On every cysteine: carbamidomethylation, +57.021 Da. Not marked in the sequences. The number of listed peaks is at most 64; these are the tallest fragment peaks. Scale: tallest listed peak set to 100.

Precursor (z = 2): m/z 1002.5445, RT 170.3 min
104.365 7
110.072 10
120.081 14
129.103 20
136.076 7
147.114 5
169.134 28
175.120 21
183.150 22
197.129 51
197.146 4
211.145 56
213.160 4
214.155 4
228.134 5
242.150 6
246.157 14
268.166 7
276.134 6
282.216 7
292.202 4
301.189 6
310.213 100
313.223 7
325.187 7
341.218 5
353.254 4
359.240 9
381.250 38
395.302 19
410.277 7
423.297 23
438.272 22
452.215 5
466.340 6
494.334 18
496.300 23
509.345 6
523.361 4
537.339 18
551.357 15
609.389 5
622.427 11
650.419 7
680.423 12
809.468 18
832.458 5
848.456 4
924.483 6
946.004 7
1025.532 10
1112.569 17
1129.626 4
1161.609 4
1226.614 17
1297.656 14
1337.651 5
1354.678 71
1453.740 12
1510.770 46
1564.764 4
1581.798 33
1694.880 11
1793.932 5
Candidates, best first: {"IPVIAGVGANSTDEAIHLAR": 0.99}
Mods: none; Chemical formula: C87H146N26O28; Error: -2.8 ppm; Bonds covered: 19 of 19; Neutral mass: 2003.074 Da
Annotation: 110.072: Imm-H | 169.134: int PV-28 | 175.120: y1 | 183.150: a2 | 197.129: int PV | 211.145: b2 | 213.160: int VI | 228.134: int AGV | 242.150: int IAG | 246.157: y2 | 282.216: a3 | 292.202: b3-18 | 310.213: b3 | 341.218: int VIAG | 359.240: y3 | 381.250: int PVIA | 395.302: a4 | 423.297: b4 | 438.272: int PVIAG | 466.340: a5 | 494.334: b5 | 496.300: y4 | 523.361: a6 | 537.339: int PVIAGV | 551.357: b6 | 609.389: y5 | 622.427: a7 | 650.419: b7 | 680.423: y6 | 809.468: y7 | 924.483: y8 | 946.004: y19^2 | 1025.532: y9 | 1112.569: y10 | 1226.614: y11 | 1297.656: y12 | 1337.651: y13-17 | 1354.678: y13 | 1453.740: y14 | 1510.770: y15 | 1564.764: y16-17 | 1581.798: y16 | 1694.880: y17 | 1793.932: y18

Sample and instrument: Biological source: Bordetella bronchiseptica. Sample conditions: material: cells; medium: Stainer-Scholte medium. Proteolysis: trypsin. Spectra from Q Exactive.